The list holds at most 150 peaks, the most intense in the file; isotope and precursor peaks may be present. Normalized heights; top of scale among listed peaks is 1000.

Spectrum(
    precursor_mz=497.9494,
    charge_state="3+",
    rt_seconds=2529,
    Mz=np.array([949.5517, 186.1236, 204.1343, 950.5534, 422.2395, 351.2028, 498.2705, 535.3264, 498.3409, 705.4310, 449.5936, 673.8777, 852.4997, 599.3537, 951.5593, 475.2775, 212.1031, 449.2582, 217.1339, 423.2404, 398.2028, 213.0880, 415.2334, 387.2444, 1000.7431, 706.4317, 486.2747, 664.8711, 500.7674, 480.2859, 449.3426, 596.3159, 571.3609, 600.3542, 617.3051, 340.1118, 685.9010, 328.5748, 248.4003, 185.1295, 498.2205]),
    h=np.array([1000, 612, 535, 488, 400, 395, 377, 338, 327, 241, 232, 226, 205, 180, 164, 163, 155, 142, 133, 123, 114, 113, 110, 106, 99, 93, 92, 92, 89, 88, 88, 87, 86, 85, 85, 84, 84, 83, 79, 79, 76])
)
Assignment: GAQTGKPFGLIAFGK
Reliability: 99%
Molecular formula: C70H110N18O18 | Theoretical neutral mass: 1490.8245 Da | Mass error: +1.2 ppm | Backbone bonds with an ion: 7 of 14 | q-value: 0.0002 | Protein match: DNA helicase, putative (CT1622, Q8KC08) | Location: 728-742 | Precursor neutral mass: 1490.826 Da
What each peak is: y9 (949.5517), y2-H2O (186.1236), y2 (204.1343), y9 isotope (950.5534), y4 (422.2395), y3 (351.2028), y5 (535.3264), y7 (705.4310), y13-NH3++ (673.8777), y8 (852.4997), internal-PFGLIA (599.3537), y9 2nd isotope (951.5593), y9++ (475.2775), y4 isotope (423.2404), internal-QTGK (415.2334), y7 isotope (706.4317), internal-PFGLIA isotope (600.3542), internal-IA (185.1295)

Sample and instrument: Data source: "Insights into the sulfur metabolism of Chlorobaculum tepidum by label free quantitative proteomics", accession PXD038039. The biological source of the sample is Chlorobaculum tepidum TLS. The sample: material: extracellular sulfur globules; time: 40 hours post incubation. Digestion protease: trypsin. The peptide ions were fragmented by HCD.